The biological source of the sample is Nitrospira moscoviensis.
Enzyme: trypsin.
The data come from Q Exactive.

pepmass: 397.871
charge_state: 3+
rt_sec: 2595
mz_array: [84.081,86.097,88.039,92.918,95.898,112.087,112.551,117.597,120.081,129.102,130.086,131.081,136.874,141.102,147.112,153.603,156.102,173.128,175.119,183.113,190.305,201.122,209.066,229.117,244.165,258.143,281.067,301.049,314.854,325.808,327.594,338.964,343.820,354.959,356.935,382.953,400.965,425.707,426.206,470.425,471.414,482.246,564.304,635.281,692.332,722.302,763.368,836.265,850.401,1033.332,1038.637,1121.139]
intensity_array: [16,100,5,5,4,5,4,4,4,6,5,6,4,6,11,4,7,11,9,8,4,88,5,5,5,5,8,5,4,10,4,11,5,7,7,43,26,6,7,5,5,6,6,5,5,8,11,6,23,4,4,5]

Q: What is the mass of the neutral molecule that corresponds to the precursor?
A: The neutral mass is 1190.591 Da, from (m/z − 1.00728) × 3.

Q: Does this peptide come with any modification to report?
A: Modifications to report: none.

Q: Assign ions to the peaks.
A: {"imm K-NH3": 84.081, "imm L/I": 86.097, "a1": 88.039, "imm R-NH3": 112.087, "y1-H2O": 129.102, "y1-NH3": 130.086, "y1": 147.112, "a2": 201.122, "b2": 229.117, "y2-H2O": 258.143, "y7^2": 425.707, "y8^2": 482.246, "y5": 692.332, "y6": 763.368, "y7": 850.401}

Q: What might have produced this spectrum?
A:
#1 DIISAMREEK (confident)

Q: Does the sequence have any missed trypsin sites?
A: Missed cleavages: 1; C-terminal to R7.